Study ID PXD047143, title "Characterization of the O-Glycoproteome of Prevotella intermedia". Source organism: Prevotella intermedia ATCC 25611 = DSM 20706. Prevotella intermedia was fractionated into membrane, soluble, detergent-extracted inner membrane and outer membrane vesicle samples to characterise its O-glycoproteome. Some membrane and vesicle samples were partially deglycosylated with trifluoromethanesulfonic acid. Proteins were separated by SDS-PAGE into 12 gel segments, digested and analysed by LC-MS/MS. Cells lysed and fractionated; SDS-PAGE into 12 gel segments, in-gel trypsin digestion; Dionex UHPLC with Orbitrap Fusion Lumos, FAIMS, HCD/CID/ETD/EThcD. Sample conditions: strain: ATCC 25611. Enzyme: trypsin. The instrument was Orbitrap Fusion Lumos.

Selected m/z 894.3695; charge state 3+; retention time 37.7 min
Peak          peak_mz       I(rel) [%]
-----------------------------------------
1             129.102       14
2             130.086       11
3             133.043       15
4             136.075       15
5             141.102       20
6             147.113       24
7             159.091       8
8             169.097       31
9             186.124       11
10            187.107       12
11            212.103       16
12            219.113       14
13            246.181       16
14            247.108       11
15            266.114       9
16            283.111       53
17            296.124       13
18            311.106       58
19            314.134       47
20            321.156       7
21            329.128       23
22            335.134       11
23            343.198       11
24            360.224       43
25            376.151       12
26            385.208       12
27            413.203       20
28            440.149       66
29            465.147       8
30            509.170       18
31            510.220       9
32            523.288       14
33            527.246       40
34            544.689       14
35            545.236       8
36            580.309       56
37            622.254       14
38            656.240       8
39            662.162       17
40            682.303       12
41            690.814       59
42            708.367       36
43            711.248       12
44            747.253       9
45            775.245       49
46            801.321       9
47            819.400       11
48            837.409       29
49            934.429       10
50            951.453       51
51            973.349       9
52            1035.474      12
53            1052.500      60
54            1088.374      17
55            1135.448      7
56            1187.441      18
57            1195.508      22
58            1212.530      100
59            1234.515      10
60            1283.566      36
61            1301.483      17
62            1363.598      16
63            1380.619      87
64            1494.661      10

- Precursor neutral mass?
  Multiplying (m/z − 1.00728) by 3 gives a neutral mass of 2680.087 Da.

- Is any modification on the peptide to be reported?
  Yes. Reportable: oxidation on M1, cysteinylation on C4 and carbamidomethylation on C13.

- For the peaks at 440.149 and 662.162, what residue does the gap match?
  Observed 222.013, residue mass 222.013, matched to cysteine (C) with cysteinylation.

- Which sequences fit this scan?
  M[+15.9949]YEC[+119.0041]LPTDVNPAC[+57.0215]TNEQGYNVK (highly likely, 90%)

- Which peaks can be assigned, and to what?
  * 129.102 = y1-H2O
* 130.086 = y1-NH3
* 133.043 = immonium C(cam)
* 136.075 = immonium Y
* 141.102 = internal PA-CO
* 147.113 = y1
* 169.097 = internal PA
* 212.103 = internal NP
* 246.181 = y2
* 247.108 = b2-CH4SO
* 283.111 = a2
* 296.124 = internal PTD-H2O
* 311.106 = b2
* 314.134 = internal PTD
* 329.128 = internal PAC[+57.0215]
* 335.134 = internal GYN
* 343.198 = y3-NH3
* 360.224 = y3
* 376.151 = b3-CH4SO
* 413.203 = internal PTDV
* 440.149 = b3
* 465.147 = internal EC[+119.0041]L
* 523.288 = y4
* 527.246 = internal PTDVN
* 580.309 = y5
* 662.162 = b4
* 682.303 = y12-NH3++
* 690.814 = y12++
* 708.367 = y6
* 711.248 = b5-CH4SO
* 747.253 = a5
* 775.245 = b5
* 819.400 = y7-H2O
* 837.409 = y7
* 934.429 = y8-NH3
* 951.453 = y8
* 973.349 = b7
* 1035.474 = y9-NH3
* 1052.500 = y9
* 1088.374 = b8
* 1187.441 = b9
* 1195.508 = y10-NH3
* 1212.530 = y10
* 1283.566 = y11
* 1301.483 = b10
* 1363.598 = y12-NH3
* 1380.619 = y12
* 1494.661 = y13